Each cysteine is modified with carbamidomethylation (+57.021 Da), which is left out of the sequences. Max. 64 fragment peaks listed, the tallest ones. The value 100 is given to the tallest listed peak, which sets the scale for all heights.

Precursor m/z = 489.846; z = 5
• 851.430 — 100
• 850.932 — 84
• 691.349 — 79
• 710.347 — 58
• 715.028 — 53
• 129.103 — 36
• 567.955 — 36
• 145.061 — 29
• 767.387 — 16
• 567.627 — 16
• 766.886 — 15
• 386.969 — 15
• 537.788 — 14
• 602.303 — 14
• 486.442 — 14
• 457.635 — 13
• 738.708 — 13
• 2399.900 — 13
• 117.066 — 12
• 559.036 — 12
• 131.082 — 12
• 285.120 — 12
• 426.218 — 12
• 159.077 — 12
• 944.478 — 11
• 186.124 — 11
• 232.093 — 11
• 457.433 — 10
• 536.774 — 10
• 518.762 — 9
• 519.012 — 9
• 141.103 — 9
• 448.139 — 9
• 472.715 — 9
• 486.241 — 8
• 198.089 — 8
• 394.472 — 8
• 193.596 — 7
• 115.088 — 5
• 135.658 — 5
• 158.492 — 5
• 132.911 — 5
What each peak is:
y8 2+: 537.788
y9 2+ +E: 602.303
y11 2+ +SE: 710.347
y12 2+ +L: 766.886
y14 2+ +PA: 850.932
y14 3+: 567.627
y18 3+: 691.349
y19 3+ +A: 715.028
y20 3+ +A: 738.708
b2 +SG: 145.061
b3 +S: 232.093
b4-H2O: 285.120
a2: 117.066
parent-H2O 5+: 486.241
parent-NH3 5+: 486.442
int. SA-CO: 131.082
int. SA: 159.077
int. GK: 186.124
y12 2+ iso1: 767.387
y14 2+ iso1: 851.430
Top candidate: SGSAAGEGKPALSEEERQEQTKR - fairly confident, 90%
Calculated monoisotopic mass: 2444.1892 Da
Share of listed intensity explained: 69%
Species: Homo sapiens
Neutral mass: 2444.194 Da
Order not shown by the fragments: S1-G2, G6-K9, P10-A11, S13-E14, E16-R23

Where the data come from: The material is from Homo sapiens. Fragmentation method: HCD.